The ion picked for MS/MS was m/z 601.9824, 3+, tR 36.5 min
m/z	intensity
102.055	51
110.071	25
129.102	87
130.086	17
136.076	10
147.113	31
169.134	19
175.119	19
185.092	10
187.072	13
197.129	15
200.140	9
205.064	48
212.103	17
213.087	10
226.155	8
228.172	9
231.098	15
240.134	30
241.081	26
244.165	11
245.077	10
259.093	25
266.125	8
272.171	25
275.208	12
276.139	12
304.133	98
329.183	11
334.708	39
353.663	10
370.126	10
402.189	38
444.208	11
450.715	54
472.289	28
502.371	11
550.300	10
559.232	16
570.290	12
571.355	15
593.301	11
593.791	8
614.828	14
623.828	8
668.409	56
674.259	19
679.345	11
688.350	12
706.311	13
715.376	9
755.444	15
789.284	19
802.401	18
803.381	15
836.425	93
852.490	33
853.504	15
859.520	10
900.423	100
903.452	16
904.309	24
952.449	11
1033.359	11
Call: SKHQVENEPSPVVTPR
How sure: good
Calculated mass: 1802.9275 Da; Explained intensity: 21%; Protein match: Uncharacterized protein (DPMN_154557, A0A9D4J980); Position in protein: 283-298; Order not shown by the fragments: S1-E8, V13-T14
Annotated peaks: 102.055 = Imm-E; 110.071 = Imm-H; 175.119 = y1; 272.171 = y2; 334.708 = y6++; 472.289 = y4; 571.355 = y5; 668.409 = y6; 755.444 = y7; 852.490 = y8; 952.449 = b8

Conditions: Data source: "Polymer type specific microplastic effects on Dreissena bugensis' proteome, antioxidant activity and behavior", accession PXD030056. The sample derives from Dreissena rostriformis bugensis. Sample conditions: material: digestive gland. Proteins were digested with trypsin. Run on Q Exactive HF-X.